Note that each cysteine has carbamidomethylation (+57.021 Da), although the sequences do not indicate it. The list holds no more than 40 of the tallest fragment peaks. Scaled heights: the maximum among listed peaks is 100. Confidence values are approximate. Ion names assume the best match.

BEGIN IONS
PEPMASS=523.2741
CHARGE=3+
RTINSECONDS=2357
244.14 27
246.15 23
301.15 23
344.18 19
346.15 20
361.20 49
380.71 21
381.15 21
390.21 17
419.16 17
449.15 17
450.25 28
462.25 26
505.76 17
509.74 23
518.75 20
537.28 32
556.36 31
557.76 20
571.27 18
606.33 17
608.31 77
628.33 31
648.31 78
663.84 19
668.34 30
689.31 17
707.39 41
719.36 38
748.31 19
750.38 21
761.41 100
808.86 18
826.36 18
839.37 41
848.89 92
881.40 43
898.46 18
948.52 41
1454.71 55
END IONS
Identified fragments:
y2-NH3: 344.18
y2: 361.20
int DQH: 381.15
y3: 462.25
y8^2+: 571.27
y4: 648.31
y11-NH3^2+: 719.36
y5: 761.41
y6: 898.46
y11: 1454.71
What it could be:
- IEALDQHLWTWR - 0.99
Formula: C73H106N20O19
Monoisotopic mass: 1566.7943 Da
Mass error: +3.9 ppm
Intensity explained: 33%
Bonds covered: 7 of 11
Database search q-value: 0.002
Protein match: DNA polymerase III, chi subunit (CCNA_01764, A0A0H3C8Z4)
Position in protein: 46-57
Taxon: Caulobacter vibrioides
Order not fixed by the main ion series: E2-L4, D5-Q6, W11-R12

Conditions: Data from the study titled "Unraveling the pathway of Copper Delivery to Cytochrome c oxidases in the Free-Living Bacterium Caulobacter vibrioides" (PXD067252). The sample derives from Caulobacter vibrioides NA1000. Sample conditions: strain: NA1000; material: whole cells. The sample was digested using trypsin. Spectra from timsTOF Pro.